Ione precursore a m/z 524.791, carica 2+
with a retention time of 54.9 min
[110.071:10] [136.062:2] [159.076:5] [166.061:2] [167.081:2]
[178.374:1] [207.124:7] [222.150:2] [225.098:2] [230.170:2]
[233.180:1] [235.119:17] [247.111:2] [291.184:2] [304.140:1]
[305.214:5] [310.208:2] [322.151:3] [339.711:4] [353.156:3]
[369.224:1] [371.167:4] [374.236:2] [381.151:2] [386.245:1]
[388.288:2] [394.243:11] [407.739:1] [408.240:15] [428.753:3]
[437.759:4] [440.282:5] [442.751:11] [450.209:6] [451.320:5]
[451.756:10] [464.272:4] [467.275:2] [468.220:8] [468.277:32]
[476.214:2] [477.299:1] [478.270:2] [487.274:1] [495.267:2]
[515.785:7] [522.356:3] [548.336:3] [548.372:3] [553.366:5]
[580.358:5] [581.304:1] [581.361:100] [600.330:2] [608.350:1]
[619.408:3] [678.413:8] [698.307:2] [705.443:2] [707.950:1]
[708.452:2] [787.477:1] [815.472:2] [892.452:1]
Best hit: [TMTpro]-YLPHSAG, 99%
Modifications: a TMTpro tag on the N-terminus
Backbone bonds with an ion: 6 of 6
Observed mass: 1047.567 Da
Termini: one end was not made by the enzyme
Explained peaks: 371.167 [y4+], 468.220 [y5+], 581.304 [y6+], 468.277 [b1+], 581.361 [b2+], 678.413 [b3+], 815.472 [b4+], 408.240 [b4++], 451.756 [b5++], 487.274 [b6++], 353.156 [y4-H2O+], 450.209 [y5-H2O+], 442.751 [b5-H2O++], 478.270 [b6-H2O++], 440.282 [a1+], 553.366 [a2+], 787.477 [a4+], 515.785 [precursor-H2O++], 159.076 [internal SA], 207.124 [internal PH-CO], 225.098 [internal HS], 235.119 [internal PH], 304.140 [internal PHS-H2O], 322.151 [internal PHS], 110.071 [Imm-H], 305.214 [tag ion]

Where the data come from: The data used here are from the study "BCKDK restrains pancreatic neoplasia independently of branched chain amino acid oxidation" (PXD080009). The analysed material came from Mus musculus. The sample: material: pancreas tissue; extract: phosphopeptide enrichment (Fe-NTA). The protease here was trypsin. Spectra were acquired by HCD fragmentation; the instrument was Orbitrap Fusion Lumos.